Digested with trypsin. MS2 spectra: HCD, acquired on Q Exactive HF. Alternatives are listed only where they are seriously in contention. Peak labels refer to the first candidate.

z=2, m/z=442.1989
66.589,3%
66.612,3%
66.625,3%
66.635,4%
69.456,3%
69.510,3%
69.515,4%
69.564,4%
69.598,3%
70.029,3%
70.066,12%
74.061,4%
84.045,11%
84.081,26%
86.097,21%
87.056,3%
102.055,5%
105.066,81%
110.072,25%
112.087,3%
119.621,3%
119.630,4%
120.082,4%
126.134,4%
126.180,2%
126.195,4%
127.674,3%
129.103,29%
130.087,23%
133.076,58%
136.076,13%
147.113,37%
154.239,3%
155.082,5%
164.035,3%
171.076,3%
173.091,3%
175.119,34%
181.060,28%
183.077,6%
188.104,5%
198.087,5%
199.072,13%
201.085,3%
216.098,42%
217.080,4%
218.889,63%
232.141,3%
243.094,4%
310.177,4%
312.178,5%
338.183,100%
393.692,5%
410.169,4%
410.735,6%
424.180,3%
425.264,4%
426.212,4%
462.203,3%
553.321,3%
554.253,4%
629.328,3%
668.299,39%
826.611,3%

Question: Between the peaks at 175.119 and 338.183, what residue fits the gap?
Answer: With a residue mass of 163.063, tyrosine (Y) matches the gap of 163.064.

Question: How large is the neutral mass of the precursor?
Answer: Neutral mass: 882.383 Da; formula: (m/z − 1.00728) × 2.

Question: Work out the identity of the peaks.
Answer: y1 +R = 175.119 | y2 +Y = 338.183 | y4 +TD = 554.253 | y5 +N = 668.299 | b2 +SQ = 216.098 | b2-H2O = 198.087 | b2-NH3 = 199.072 | a2 = 188.104 | Imm-T = 74.061 | Imm-Q-NH3 = 84.045 | Imm-N = 87.056 | Imm-R-NH3 = 112.087 | Imm-Y = 136.076

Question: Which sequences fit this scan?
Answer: SQNTDYR
ID confidence: 0.90